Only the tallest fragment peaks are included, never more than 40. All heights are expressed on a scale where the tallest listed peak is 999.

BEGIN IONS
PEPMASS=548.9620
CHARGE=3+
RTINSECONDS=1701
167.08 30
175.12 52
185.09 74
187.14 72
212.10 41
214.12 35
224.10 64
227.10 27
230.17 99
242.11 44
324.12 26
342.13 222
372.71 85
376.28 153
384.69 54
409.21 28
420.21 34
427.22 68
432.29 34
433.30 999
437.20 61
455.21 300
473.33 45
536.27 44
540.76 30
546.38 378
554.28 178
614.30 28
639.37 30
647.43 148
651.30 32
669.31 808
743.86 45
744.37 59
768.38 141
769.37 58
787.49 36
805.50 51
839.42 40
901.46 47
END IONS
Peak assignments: y1 (175.12); intact tag (230.17); y6^2+ (372.71); y5-NH3 (614.30); b3 (639.37); b5 (901.46)
Possible peptides:
1. [TMT6plex]-VFYFDIGENRR: high
Modifications: a TMT 6/10/11-plex tag on the N-terminus; Monoisotopic mass: 1643.8623 Da; Precursor mass error: +1.1 ppm; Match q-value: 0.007; Observed mass: 1643.864 Da

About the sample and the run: Sample organism: Arabidopsis thaliana. The sample: material: seedling. Protease used: trypsin. Fragmentation: HCD; instrument: Q Exactive.